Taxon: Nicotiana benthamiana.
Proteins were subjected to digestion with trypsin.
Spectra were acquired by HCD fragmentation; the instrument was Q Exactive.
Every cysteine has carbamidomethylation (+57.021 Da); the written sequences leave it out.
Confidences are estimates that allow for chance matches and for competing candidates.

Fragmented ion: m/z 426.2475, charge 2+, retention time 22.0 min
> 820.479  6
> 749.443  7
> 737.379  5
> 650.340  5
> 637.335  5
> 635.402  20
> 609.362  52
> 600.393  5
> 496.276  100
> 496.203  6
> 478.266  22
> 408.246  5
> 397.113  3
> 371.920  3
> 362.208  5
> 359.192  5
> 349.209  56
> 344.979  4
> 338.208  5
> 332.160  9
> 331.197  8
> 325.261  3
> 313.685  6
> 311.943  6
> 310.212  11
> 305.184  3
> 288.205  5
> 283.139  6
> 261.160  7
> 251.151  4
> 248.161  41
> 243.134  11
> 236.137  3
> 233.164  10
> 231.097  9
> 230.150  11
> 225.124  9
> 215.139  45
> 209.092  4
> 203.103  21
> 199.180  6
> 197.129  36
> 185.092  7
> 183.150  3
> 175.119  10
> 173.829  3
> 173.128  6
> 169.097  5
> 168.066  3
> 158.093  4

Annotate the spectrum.
- y4, 496.276
- y3, 349.209
- y5, 609.362
- a2, 215.139
- y2, 248.161
- y4-H2O, 478.266
- int TT, 203.103
- b2, 243.134
- y2-H2O, 230.150
- int IF-CO, 233.164
- b2-H2O, 225.124
- y3-H2O, 331.197
- int IF, 261.160
- int TT-H2O, 185.092
- b3-H2O, 338.208
- int IFT, 362.208
- y5^2+, 305.184

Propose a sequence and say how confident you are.
ELIFTTK (90%)

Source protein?
Uncharacterized protein LOC104247074 (LOC104247074, A0A1U7YH98, Nicotiana sylvestris), residues 57 to 63.

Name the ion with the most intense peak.
What appears at m/z 496.276 is y4, namely the last 4 residues (FTTK), charge 1+.

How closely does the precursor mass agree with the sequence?
Calculated m/z: 426.2473; error: +0.5 ppm.